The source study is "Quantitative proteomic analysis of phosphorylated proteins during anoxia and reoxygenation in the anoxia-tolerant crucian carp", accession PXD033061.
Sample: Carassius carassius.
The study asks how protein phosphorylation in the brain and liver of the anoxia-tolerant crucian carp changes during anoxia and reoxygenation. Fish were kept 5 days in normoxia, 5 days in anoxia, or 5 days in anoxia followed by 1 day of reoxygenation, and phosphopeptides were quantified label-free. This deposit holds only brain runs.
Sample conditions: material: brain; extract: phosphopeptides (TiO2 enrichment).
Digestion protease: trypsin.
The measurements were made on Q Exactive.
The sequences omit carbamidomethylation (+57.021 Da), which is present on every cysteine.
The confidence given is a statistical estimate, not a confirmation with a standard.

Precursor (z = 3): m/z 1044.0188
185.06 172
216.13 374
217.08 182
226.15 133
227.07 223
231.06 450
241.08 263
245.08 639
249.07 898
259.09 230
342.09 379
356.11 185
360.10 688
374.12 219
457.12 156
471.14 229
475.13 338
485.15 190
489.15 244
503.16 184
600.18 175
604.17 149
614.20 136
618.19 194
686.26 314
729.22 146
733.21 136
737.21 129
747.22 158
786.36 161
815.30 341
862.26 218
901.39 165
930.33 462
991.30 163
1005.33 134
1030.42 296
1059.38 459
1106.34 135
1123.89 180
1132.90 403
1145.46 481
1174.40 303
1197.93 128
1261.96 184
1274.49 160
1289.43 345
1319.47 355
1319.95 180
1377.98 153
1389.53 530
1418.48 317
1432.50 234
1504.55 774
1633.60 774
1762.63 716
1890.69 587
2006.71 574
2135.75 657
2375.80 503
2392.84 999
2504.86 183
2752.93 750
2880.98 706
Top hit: SKPKDDDDEDEDDEEEDEEEEDDEDD (confidence 99%)
Mods: none
Elemental formula: C118H168N28O72
Calculated mass: 3129.0345 Da
Precursor error: +0.0 ppm
Bonds covered: 17 of 25
From protein: High mobility group protein B3b (hmgb3b, A0A6P6IV35)
Location: 176-201
Measured neutral mass: 3129.035 Da
Order not shown by the fragments: S1-K2, P3-D7, E16-D17, E21-D22
Fragment assignments:
249.07: y2
1504.55: b13
1633.60: b14
2752.93: b23
1762.63: b15
360.10: y3-H2O
2135.75: b18
245.08: DE internal
2006.71: b17
1389.53: b12
2375.80: b20-H2O
1145.46: b10
1059.38: b18-H2O++
231.06: y2-H2O
1132.90: b19++
216.13: b2
1319.47: b22++
475.13: y4-H2O
686.26: b12-H2O++
1030.42: b9
241.08: EE-H2O internal
489.15: DEDE internal
1432.50: b24-H2O++
259.09: EE internal
227.07: DE-H2O internal
374.12: EDE internal
356.11: EDE-H2O internal
503.16: DEEE internal
2504.86: b21-H2O
217.08: DE-CO internal
1123.89: b19-H2O++
901.39: b8
786.36: b7
1274.49: b11
226.15: KP internal
737.21: y6